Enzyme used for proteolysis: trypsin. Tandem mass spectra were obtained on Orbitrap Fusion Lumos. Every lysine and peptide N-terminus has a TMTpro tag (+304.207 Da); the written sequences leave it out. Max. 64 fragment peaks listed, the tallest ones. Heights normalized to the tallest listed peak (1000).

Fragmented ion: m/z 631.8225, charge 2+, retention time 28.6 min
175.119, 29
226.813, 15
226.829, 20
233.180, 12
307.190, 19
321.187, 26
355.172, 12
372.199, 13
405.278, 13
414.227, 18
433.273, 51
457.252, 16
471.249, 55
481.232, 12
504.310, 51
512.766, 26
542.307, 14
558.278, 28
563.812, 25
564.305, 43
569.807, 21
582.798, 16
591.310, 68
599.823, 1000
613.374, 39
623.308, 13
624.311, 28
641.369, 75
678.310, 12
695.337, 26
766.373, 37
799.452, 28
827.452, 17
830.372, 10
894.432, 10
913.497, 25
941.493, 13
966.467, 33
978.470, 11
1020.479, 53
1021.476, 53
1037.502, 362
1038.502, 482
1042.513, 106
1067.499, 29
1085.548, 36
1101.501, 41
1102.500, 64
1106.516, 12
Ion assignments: precursor-CH4SO++ 599.823 | b3 641.369 | b5++ 471.249 | b2 504.310 | b1 433.273 | a3 613.374 | y6-CH4SO 766.373 | y1 175.119 | y4-CH4SO 558.278 | a4 799.452 | y5-CH4SO 695.337 | a5 913.497 | b4++ 414.227 | b4 827.452 | y3-CH4SO 372.199 | b5 941.493 | precursor-NH3++ 623.308 | a1 405.278 | y6 830.372
Suggested sequence: QAHWNM(ox)R (probable)
Theoretical neutral mass: 1261.6311 Da
Explained intensity: 48%
Bonds covered: 6 of 6
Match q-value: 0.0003
Order taken from the database: none